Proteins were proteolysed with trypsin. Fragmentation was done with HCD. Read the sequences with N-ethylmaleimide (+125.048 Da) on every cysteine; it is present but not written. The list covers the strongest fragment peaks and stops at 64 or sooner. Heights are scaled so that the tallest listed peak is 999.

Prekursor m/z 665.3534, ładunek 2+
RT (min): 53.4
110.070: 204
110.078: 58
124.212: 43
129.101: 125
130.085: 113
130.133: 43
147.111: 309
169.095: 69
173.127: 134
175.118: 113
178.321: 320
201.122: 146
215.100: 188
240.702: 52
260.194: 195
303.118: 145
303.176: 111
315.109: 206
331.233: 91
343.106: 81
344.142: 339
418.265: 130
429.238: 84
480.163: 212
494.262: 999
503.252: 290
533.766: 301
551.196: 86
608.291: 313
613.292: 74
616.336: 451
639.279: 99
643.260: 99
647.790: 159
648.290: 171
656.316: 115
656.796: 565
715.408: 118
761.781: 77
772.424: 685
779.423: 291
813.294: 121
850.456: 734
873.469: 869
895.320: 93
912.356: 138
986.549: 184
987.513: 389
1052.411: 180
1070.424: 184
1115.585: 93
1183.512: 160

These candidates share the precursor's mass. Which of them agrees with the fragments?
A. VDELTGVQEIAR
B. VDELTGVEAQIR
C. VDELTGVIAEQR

Answer: C
Matched b and y ions per candidate: 9 for A, 9 for B and 11 for C.

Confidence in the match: 99%
Matched peaks: 175.12 y1, 215.10 b2, 303.18 y2, 344.14 b3, 503.25 y4, 616.34 y5, 715.41 y6, 772.42 y7, 873.47 y8, 986.55 y9, 1115.59 y10
Likely co-fragmented peptide: NCHADFVSALK (2+), giving 147.11 y1, 260.19 y2, 331.23 y3, 343.11 b2, 418.27 y4, 480.16 b3, 551.20 b4, 779.42 y7, 813.29 b6, 850.46 y8, 912.36 b7, 987.51 y9, 1070.42 b9, 1183.51 b10